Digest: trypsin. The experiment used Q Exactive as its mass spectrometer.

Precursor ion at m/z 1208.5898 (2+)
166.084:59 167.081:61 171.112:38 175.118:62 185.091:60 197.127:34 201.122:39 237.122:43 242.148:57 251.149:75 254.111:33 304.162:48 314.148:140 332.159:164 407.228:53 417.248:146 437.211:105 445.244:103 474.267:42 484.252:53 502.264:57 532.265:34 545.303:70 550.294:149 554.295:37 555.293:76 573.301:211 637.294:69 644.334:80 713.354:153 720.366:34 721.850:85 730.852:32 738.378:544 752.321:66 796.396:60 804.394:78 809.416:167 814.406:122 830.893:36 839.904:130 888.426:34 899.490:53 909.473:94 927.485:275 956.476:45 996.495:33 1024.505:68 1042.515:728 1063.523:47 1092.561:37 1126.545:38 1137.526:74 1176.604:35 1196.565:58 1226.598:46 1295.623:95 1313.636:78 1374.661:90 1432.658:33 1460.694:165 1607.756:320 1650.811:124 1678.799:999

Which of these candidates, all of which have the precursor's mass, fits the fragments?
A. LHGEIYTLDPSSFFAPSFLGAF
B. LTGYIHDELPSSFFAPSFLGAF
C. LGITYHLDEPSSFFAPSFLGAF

A, LHGEIYTLDPSSFFAPSFLGAF.

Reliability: confident
Fragment annotation: 1678.80 b(15), 1042.52 b(9), 738.38 y(7), 1607.76 b(14), 927.49 b(8), 573.30 int(PSFLGA), 809.42 y(8), 1460.69 b(13), 332.16 int(PSF), 713.35 b(6), 550.29 b(5), 314.15 int(PSF-H2O), 839.90 b(15)++, 1650.81 a(15), 814.41 b(7), 437.21 b(4), 445.24 int(PSFL), 1295.62 b(12)-H2O, 909.47 b(8)-H2O, 1374.66 y(13), 721.85 b(13)-H2O++, 1313.64 b(12), 804.39 b(14)++, 251.15 b(2), 637.29 int(PSSFFA), 1024.51 b(9)-H2O, 167.08 int(PS-H2O), 185.09 int(PS), 796.40 b(7)-H2O, 166.08 y(1), 242.15 int(LGA), 502.26 int(PSFLG), 407.23 y(4), 899.49 a(8), 1226.60 b(11), 956.48 y(9), 237.12 y(2), 171.11 int(LG), 554.30 y(5), 830.89 b(15)-H2O++, 888.43 b(16)++, 720.37 y(7)-H2O, 730.85 b(13)++